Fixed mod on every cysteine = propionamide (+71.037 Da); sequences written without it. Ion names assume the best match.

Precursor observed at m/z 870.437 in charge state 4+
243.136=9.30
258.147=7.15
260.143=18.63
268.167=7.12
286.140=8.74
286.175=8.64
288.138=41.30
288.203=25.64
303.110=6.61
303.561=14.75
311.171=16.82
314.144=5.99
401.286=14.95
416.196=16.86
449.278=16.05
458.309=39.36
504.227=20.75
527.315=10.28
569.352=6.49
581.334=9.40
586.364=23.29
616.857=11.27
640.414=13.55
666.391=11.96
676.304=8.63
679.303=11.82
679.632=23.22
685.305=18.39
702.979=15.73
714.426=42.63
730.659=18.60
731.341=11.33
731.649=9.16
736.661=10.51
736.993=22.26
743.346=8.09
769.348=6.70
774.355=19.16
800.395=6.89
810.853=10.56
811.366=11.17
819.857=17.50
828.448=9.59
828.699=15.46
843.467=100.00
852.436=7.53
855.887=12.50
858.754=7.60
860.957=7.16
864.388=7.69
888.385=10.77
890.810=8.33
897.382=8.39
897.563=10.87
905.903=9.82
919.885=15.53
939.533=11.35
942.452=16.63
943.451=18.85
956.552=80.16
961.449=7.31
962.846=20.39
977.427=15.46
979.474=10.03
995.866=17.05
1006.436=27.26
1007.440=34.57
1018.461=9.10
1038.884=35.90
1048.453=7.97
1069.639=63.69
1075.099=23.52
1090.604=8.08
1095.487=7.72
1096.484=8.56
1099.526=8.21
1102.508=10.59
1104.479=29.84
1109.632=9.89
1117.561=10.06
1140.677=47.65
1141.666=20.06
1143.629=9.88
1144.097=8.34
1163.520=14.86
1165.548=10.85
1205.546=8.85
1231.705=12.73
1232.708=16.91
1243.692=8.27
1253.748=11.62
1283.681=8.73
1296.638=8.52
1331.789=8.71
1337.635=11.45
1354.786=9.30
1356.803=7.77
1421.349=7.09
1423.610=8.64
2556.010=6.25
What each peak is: a2 = 260.143, int ATL-H2O = 268.167, int ATL = 286.175, b2 = 288.138, y2 = 288.203, int QQG = 314.144, y3 = 401.286, b3 = 416.196, y4 = 458.309, y5 = 586.364, b11++ = 676.304, y6 = 714.426, b14-H2O++ = 810.853, b14-NH3++ = 811.366, b14++ = 819.857, y7 = 843.467, y8-NH3 = 939.533, y8 = 956.552, b18-H2O++ = 1018.461, y9 = 1069.639, b20-H2O++ = 1104.479, y10 = 1140.677, b22++ = 1205.546, y11 = 1253.748, y12 = 1354.786
Assignment: LCQPEGIHICDGTEAENTATLALLEQQGLIR
How sure: confident, 99%
Modifications: only the fixed ones; Calculated monoisotopic mass: 3477.7232 Da; Cleavages seen: 15 of 30; Organism: Bos taurus; Observed mass: 3477.719 Da

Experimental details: The sample was obtained from Bos taurus. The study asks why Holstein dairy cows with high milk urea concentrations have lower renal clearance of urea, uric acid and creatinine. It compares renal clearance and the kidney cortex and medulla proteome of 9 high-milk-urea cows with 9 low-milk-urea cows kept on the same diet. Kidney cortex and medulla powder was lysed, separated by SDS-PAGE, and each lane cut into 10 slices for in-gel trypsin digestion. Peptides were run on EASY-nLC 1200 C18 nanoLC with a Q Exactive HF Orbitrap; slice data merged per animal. Conditions of this sample: strain: German Holstein; material: kidney cortex and medulla; medium: total mixed ration, 15% crude protein. The peptides come from proteins digested with trypsin. Mass spectrometer used: Q Exactive HF.